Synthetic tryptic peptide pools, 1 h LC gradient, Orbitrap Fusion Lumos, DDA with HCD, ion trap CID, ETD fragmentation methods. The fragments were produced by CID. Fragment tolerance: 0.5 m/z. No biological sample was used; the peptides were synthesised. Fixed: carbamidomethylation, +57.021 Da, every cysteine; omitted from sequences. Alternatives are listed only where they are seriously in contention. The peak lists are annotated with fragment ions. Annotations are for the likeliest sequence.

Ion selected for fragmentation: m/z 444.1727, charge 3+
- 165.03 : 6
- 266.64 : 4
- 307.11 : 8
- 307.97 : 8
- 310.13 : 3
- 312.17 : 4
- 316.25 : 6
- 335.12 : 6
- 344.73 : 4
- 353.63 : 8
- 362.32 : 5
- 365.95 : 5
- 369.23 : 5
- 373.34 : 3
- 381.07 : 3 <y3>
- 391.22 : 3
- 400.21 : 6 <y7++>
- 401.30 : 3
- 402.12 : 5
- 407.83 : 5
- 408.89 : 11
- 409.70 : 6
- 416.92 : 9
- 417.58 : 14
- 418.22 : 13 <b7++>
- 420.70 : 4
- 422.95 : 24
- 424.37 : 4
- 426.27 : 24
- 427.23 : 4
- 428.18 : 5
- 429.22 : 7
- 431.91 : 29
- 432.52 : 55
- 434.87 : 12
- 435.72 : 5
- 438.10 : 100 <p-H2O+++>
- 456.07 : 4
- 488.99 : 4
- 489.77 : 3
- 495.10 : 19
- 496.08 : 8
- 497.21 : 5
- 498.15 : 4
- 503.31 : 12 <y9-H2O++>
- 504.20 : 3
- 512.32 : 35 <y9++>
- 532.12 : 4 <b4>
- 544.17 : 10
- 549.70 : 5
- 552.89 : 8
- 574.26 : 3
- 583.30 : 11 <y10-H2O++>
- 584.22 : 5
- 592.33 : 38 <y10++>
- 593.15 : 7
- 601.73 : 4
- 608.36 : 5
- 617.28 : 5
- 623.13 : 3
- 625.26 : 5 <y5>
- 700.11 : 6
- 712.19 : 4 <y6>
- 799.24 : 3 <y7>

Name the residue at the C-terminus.
Lysine, symbol K.

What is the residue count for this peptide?
It contains 11 residues.

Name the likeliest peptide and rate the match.
FCSHSSEDM[Oxidation]SK
Certainty: 0.99

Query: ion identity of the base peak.
The ion at m/z 438.10 is p-H2O+++, corresponding to the whole peptide after loss of water.